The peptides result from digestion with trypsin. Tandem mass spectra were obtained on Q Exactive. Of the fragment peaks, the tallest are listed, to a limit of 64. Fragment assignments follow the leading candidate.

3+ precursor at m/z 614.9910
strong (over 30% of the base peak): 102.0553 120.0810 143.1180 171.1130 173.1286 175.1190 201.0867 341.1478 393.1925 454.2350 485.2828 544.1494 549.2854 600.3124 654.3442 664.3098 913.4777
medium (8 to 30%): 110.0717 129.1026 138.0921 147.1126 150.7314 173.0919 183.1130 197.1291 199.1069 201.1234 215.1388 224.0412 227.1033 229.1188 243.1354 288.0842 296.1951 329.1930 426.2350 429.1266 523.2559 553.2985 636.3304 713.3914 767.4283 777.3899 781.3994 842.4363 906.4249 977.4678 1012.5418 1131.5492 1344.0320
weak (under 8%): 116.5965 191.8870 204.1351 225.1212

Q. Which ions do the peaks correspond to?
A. y6 664.31; y5 549.29; y6-CH4SO 600.31; y5-CH4SO 485.28; internal PEN 341.15; y3 393.19; y9-CH4SO 913.48; a2 173.13; b6 654.34; y1 175.12; Imm-E 102.06; b6-H2O 636.33; b2 201.12; b7 767.43; y3-CH4SO 329.19; y7-CH4SO 713.39; internal PENLV 553.30; y9 977.47; b2-H2O 183.11; b3-H2O 296.20; y8 906.42; y8-CH4SO 842.44; y7 777.39; y10-CH4SO 1012.54

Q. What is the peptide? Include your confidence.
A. ISLPENLVAELDGVAM[+15.9949]R
Conf.: 0.99

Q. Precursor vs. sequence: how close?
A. The calculated m/z comes out at 614.9925, for an error of -2.5 ppm.